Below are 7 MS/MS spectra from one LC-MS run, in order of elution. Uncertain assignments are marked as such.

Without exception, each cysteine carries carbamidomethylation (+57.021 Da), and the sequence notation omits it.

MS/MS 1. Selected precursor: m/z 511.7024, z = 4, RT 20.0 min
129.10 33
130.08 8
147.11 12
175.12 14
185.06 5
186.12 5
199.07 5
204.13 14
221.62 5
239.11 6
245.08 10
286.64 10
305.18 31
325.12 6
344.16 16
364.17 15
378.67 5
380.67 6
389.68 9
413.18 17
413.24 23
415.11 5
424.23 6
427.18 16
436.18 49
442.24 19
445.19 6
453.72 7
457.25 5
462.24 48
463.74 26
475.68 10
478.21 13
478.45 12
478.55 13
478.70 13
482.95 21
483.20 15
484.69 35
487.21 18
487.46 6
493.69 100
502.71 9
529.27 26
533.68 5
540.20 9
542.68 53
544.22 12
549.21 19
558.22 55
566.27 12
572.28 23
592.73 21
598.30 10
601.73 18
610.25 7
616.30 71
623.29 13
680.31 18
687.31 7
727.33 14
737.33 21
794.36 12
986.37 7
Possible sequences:
  GRKDDDS[+79.9663]DDESQSSHTGK (0.99)
Bond coverage: 10 of 17
Species: Homo sapiens
Observed mass: 2042.780 Da
Assigned peaks:
b9-H3PO4++ 493.69
y6 616.30
b10-H3PO4++ 558.22
b9++ 542.68
b8-H3PO4++ 436.18
y1-H2O 129.10
y3 305.18
y5 529.27
b5 572.28
y4 442.24
b11-H3PO4++ 601.73
prec-H3PO4++++ 487.21
internal-SSHT 413.18
b6++ 344.16
y7-NH3++ 364.17
y7-NH3 727.33
y2 204.13
y1 147.11
y6-H2O 598.30
internal-DE 245.08
b5++ 286.64
y1-NH3 130.08
b9-H3PO4 986.37
b6 687.31
y4-H2O 424.23
prec-H3PO4++++ isotope 487.46
internal-HT 239.11
b4 457.25
y4++ 221.62
b7-H3PO4++ 378.67
b9-H2O++ 533.68
y2-H2O 186.12

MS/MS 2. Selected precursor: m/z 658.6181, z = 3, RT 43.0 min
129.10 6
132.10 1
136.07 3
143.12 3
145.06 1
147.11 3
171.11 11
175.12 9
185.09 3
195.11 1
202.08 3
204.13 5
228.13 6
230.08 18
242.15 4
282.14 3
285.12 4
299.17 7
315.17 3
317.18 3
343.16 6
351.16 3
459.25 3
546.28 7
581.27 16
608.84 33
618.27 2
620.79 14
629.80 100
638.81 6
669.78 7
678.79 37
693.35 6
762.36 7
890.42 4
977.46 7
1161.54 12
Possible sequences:
  LGGSTSDPPSSQS[+79.9663]FSFHR (0.95)
Bond coverage: 8 of 17
Species: Homo sapiens
Observed mass: 1972.832 Da
Assigned peaks:
y11-H3PO4++ 629.80
y11++ 678.79
y10-H3PO4++ 581.27
y10-H3PO4 1161.54
b2 171.11
y1 175.12
y6-H3PO4 762.36
y8-H3PO4 977.46
y4 546.28
y11-H2O++ 669.78
y5 693.35
b3 228.13
y7-H3PO4 890.42
a2 143.12
b4 315.17
internal-PS 185.09
internal-PPS 282.14
y3 459.25
internal-GGS 202.08
b7 618.27
internal-PP 195.11
internal-GS 145.06

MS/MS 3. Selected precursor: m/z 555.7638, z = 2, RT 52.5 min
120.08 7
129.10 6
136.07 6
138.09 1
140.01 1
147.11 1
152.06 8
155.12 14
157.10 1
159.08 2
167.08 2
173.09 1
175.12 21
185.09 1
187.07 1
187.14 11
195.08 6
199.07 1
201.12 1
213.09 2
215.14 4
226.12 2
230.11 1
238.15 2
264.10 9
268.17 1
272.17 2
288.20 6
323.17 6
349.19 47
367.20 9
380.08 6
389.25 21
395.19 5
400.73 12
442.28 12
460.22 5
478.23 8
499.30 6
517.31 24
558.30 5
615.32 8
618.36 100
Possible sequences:
  [-17.0265]-QTS[+79.9663]ITQTIR (0.90)
  [-17.0265]-QT[+79.9663]SITQTIR (0.05)
The fragments leave the site open.
Bond coverage: 7 of 8
Species: Homo sapiens
Observed mass: 1109.513 Da
Assigned peaks (top candidate):
y5 618.36
y4 517.31
y3 389.25
y1 175.12
y7-H3PO4++ 400.73
internal-IT-CO 187.14
y2 288.20
b2-H2O 195.08
y4-H2O 499.30
b3 380.08
b4-H3PO4 395.19
internal-IT 215.14
b2 213.09
internal-TQ 230.11
a2 185.09

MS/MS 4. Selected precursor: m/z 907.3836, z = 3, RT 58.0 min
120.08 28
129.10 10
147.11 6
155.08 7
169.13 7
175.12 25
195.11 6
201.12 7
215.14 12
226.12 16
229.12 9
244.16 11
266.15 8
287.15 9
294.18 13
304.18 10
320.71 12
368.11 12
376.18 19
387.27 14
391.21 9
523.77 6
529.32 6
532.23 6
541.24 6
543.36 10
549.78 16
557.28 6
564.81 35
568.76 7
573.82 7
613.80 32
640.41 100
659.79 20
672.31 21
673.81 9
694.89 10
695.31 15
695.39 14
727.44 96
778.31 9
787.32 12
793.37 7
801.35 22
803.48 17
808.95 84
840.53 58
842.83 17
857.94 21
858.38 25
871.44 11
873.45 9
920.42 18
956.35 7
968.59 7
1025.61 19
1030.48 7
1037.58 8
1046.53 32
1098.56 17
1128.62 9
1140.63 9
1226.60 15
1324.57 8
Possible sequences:
  FRSPS[+79.9663]DEGPGS[+79.9663]MGDDGQLSPGVLVR (0.70)
  FRS[+79.9663]PSDEGPGS[+79.9663]MGDDGQLSPGVLVR (0.25)
The fragments leave the site open.
Species: Homo sapiens
Observed mass: 2719.129 Da
Assigned peaks (top candidate):
y6 640.41
y7 727.44
y8 840.53
imm. F 120.08
y1 175.12
b7-H3PO4 801.35
b6-H3PO4 672.31
y10 1025.61
y3 387.27
y6++ 320.71
y5 543.36
b2 304.18
y11 1140.63
b3 391.21
b2-NH3 287.15
b8 956.35
internal-LS 201.12
internal-GP 155.08
y9 968.59
b5-H3PO4 557.28

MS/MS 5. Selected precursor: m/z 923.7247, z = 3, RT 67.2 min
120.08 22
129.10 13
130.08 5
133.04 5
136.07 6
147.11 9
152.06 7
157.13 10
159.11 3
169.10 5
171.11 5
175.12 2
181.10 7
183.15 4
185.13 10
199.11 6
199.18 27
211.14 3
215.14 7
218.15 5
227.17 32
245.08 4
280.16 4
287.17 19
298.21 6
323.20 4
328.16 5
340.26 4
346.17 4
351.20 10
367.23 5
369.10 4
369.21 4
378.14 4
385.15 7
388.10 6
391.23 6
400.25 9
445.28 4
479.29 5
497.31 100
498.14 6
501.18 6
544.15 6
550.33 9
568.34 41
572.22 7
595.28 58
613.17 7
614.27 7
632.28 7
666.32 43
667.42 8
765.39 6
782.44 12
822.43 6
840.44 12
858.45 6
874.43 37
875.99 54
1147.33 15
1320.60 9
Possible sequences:
  LILTDSGSAPTFCS[+79.9663]DDEDVAPLS[+79.9663]AK (0.65)
  LILTDSGSAPT[+79.9663]FCSDDEDVAPLS[+79.9663]AK (0.15)
The fragments leave the site open.
Observed mass: 2768.152 Da
Assigned peaks (top candidate):
y5-H3PO4 497.31
y5 595.28
y6 666.32
y6-H3PO4 568.34
b2 227.17
a2 199.18
imm. F 120.08
y3-H3PO4 287.17
y1-H2O 129.10
y8-H3PO4 782.44
b9-H2O 840.44
y4-H3PO4 400.25
y1 147.11
y3 385.15
internal-PT-H2O 181.10
internal-LT 215.14
internal-PT 199.11
b9 858.45
y7 765.39
internal-PTF-H2O 328.16
y2 218.15
internal-AP 169.10
internal-VA 171.11
y1-NH3 130.08
imm. C(cam) 133.04
internal-DE 245.08
internal-PTF 346.17
b3 340.26
internal-PLS[+79.9663] 378.14
internal-PL-CO 183.15
internal-PL 211.14

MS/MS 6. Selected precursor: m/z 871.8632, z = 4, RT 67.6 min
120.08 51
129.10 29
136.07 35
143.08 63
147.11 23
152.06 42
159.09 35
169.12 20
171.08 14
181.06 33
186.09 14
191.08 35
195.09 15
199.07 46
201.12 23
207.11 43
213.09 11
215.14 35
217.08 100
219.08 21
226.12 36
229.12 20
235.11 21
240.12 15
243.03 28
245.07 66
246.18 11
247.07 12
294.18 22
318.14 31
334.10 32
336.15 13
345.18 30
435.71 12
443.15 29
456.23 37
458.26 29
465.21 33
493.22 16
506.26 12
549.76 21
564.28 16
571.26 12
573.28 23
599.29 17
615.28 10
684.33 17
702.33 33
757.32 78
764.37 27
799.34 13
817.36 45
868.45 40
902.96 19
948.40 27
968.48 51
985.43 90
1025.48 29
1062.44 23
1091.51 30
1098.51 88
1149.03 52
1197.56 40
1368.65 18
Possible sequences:
  DETDS[+79.9663]PTVHLGLDSDS[+79.9663]ESELVIDLGEDHSGR (0.25)
  DETDS[+79.9663]PTVHLGLDS[+79.9663]DSESELVIDLGEDHSGR (0.20)
  DETDS[+79.9663]PTVHLGLDSDSES[+79.9663]ELVIDLGEDHSGR (0.20)
The fragments leave the site open.
Observed mass: 3483.424 Da
Assigned peaks (top candidate):
a2 217.08
y9 985.43
y10 1098.51
y7 757.32
b2 245.07
y11 1197.56
y4 456.23
y10++ 549.76
y11++ 599.29
y9++ 493.22
y5 571.26
y8++ 435.71

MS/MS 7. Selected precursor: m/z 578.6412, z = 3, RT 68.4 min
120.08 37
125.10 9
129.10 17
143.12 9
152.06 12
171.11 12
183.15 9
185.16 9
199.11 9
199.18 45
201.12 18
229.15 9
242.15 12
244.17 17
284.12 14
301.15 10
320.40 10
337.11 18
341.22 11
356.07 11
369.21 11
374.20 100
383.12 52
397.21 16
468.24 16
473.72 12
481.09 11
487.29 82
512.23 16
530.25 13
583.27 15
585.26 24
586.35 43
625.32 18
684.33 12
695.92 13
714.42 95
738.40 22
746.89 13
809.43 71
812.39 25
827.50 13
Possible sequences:
  ILDPEGLALGAVIAS[+79.9663]SK (0.45)
  ILDPEGLALGAVIASS[+79.9663]K (0.45)
The fragments leave the site open.
Species: Homo sapiens
Observed mass: 1732.902 Da
Assigned peaks (top candidate):
y4-H3PO4 374.20
y8-H3PO4 714.42
y5-H3PO4 487.29
b8 809.43
a2 199.18
y6-H3PO4 586.35
y8 812.39
y5 585.26
b7 738.40
b6 625.32
y1-H2O 129.10
internal-PEGL 397.21
internal-PEGLA 468.24
internal-PEG 284.12
y9-H3PO4 827.50
internal-GLA 242.15
y6 684.33
internal-GL 171.11
internal-LGAV 341.22
internal-GL-CO 143.12

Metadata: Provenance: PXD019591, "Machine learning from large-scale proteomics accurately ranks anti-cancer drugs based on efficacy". The sample was obtained from Homo sapiens. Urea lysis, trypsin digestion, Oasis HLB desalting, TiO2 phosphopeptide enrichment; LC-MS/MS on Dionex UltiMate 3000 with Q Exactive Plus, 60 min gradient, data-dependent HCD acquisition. Recorded for this sample: material: cancer cell line. Protein cleavage by trypsin. Analysis was carried out on Q Exactive Plus.